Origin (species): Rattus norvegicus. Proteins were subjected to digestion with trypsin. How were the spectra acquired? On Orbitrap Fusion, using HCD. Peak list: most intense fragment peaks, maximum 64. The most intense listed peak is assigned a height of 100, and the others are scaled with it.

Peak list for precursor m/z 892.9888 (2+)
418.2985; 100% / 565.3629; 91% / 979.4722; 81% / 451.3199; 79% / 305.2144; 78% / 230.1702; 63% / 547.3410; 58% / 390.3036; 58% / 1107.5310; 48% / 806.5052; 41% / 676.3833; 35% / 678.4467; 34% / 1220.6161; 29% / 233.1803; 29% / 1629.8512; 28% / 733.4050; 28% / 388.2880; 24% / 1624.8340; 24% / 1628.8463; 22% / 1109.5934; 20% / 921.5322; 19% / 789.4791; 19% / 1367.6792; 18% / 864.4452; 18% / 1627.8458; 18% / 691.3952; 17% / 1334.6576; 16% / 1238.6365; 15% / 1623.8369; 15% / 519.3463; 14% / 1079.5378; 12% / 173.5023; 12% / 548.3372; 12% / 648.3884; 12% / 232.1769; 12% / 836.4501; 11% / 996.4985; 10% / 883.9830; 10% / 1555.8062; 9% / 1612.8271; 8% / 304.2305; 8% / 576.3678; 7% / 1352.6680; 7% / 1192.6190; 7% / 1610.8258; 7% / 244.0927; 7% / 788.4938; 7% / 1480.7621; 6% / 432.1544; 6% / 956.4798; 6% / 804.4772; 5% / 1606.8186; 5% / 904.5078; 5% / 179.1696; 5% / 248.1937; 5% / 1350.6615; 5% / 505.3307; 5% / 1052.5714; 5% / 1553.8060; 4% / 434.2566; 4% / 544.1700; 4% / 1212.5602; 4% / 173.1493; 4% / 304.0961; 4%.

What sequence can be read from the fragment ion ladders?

The precursor m/z of 892.9888 at charge 2+ translates to a neutral mass of 1783.963 Da.

y series (read from the C-terminus; start 19.018, water plus a proton):
y1 451.3199: +432.3021 = K(+304.21)
y2 565.3629: +114.0430 = N
y3 678.4467: +113.0838 = L/I
y4 806.5052: +128.0585 = Q
y5 921.5322: +115.0270 = D
y6 1052.5714: +131.0392 = M
y7 1109.5934: +57.0220 = G
y8 1238.6365: +129.0431 = E
y9 1367.6792: +129.0427 = E
MH+ minus the last y ion: 417.29 = L/I with the terminal +304.21

Here is the b series, read from the N-terminus and starting from a proton (1.007):
b1 418.2985: +417.2912 = L/I with the terminal +304.21
b2 547.3410: +129.0425 = E
b3 676.3833: +129.0423 = E
b4 733.4050: +57.0217 = G
b5 864.4452: +131.0402 = M
b6 979.4722: +115.0270 = D
b7 1107.5310: +128.0588 = Q
b8 1220.6161: +113.0851 = L/I
b9 1334.6576: +114.0415 = N
The whole peptide (MH+ - H2O) lies 432.30 above the last b ion, matching K(+304.21)

It matches (+304.21)-IEEGMDQINK(+304.21), which is 1783.964 Da by calculation. The masses do not tell L from I, so that choice is not read from the ladders.

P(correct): 0.99
Fragment annotation:
418.2985: b1
565.3629: y2
979.4722: b6
451.3199: y1
305.2144: tag ion
547.3410: b2
390.3036: a1
1107.5310: b7
806.5052: y4
676.3833: b3
678.4467: y3
1220.6161: b8
733.4050: b4
1109.5934: y7
921.5322: y5
789.4791: y4-NH3
1367.6792: y9
864.4452: b5
1334.6576: b9
1238.6365: y8
519.3463: a2
1079.5378: a7
548.3372: y2-NH3
648.3884: a3
836.4501: a5
883.9830: p-H2O++
1192.6190: a8
244.0927: int. DQ
788.4938: y4-H2O
432.1544: int. GMDQ
904.5078: y5-NH3
1350.6615: y9-NH3
1052.5714: y6
304.0961: int. GMD